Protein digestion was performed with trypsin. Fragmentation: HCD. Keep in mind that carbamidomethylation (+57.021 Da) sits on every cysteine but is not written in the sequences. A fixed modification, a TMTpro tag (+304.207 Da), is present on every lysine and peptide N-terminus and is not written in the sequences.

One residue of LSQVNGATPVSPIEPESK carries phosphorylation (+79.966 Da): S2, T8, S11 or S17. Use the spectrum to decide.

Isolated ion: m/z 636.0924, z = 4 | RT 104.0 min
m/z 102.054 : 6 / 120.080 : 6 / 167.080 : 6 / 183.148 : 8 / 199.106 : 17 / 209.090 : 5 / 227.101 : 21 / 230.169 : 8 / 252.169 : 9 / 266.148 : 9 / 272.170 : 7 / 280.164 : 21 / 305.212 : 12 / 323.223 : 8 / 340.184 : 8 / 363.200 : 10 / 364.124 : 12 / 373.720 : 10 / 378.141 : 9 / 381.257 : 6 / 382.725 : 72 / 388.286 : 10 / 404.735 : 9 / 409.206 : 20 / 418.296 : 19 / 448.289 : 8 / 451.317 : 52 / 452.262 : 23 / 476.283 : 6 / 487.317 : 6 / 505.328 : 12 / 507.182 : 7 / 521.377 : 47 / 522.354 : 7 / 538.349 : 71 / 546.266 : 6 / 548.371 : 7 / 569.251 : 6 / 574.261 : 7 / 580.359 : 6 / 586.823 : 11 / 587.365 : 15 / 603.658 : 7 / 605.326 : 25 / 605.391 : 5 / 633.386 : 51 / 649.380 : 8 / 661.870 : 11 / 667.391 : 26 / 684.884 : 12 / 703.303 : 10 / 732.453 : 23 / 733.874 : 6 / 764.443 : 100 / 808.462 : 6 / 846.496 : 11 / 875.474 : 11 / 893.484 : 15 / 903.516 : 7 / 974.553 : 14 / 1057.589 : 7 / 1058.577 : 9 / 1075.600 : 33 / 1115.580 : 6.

S11 fits y10²⁺ at 733.874 and b8 at 1075.600; the alternative, T8, fails to. The ions y4²⁺ at 382.725, y2 at 538.349 and y4 at 764.443 fit S11 and not S17. On the basis of b3 at 633.386, b4 at 732.453 and b8 at 1075.600, the site that fits is S11, not S2. Modification site S11, peptide LSQVNGATPVS[Phospho]PIEPESK.

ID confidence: 99%
What each peak is:
* 102.05 = imm. E
* 199.11 = int. TP
* 209.09 = int. EP-H2O
* 227.10 = int. EP
* 305.21 = cleaved tag
* 340.18 = int. PIE
* 364.12 = int. PVS[Phospho]
* 373.72 = y4-H2O²⁺
* 378.14 = int. S[Phospho]PI
* 382.73 = y4²⁺
* 418.30 = b1
* 451.32 = y1
* 487.32 = b2-H2O
* 505.33 = b2
* 507.18 = int. S[Phospho]PIE
* 538.35 = y2
* 574.26 = int. PVS[Phospho]PI
* 586.82 = y8-H3PO4²⁺
* 605.39 = a3
* 633.39 = b3
* 649.38 = y3-H2O
* 667.39 = y3
* 684.88 = y10-H3PO4²⁺
* 703.30 = int. PVS[Phospho]PIE
* 732.45 = b4
* 733.87 = y10²⁺
* 764.44 = y4
* 846.50 = b5
* 875.47 = y5-H2O
* 893.48 = y5
* 903.52 = b6
* 974.55 = b7
* 1057.59 = b8-H2O
* 1058.58 = b8-NH3
* 1075.60 = b8